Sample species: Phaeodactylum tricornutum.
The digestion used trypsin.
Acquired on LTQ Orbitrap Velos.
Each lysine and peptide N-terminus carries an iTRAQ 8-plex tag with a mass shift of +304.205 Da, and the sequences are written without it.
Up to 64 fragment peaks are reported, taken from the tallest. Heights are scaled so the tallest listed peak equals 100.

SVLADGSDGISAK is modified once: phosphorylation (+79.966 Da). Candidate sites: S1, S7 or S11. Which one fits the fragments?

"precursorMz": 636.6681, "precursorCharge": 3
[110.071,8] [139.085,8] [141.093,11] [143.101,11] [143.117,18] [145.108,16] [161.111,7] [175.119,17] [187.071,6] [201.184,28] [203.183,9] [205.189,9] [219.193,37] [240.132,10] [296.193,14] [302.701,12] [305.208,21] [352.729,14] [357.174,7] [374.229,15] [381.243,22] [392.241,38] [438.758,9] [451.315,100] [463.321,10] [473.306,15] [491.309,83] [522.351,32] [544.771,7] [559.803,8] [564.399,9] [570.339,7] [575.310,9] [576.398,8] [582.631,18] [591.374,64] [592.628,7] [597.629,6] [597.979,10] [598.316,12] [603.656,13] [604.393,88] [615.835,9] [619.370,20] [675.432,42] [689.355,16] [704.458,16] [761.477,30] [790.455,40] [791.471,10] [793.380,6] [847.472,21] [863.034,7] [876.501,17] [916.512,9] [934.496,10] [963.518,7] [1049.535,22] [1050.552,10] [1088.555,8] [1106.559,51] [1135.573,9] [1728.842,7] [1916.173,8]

Judged by y3 at 689.355, b8 at 1049.535 and b9 at 1106.559, the fit is to S11 and not to S7. b2 at 491.309, b3 at 604.393 and b9 at 1106.559 will fit S11 but will not fit S1. The answer is S11, corresponding to SVLADGSDGIS(ph)AK.

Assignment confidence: 0.99
Ion assignments: int(AD) at 187.071, y3-H3PO4^2 at 296.193, tag ion at 305.208, y4-H3PO4^2 at 352.729, int(LADG) at 357.174, y5-H3PO4^2 at 381.243, b1 at 392.241, y6-H3PO4^2 at 438.758, y1 at 451.315, b2 at 491.309, y2 at 522.351, a3 at 576.398, y3-H3PO4 at 591.374, b3 at 604.393, b4 at 675.432, y3 at 689.355, y4-H3PO4 at 704.458, y5-H3PO4 at 761.477, b5 at 790.455, b6 at 847.472, y6-H3PO4 at 876.501, b8 at 1049.535, b9-H2O at 1088.555, b9 at 1106.559, y9-H3PO4 at 1135.573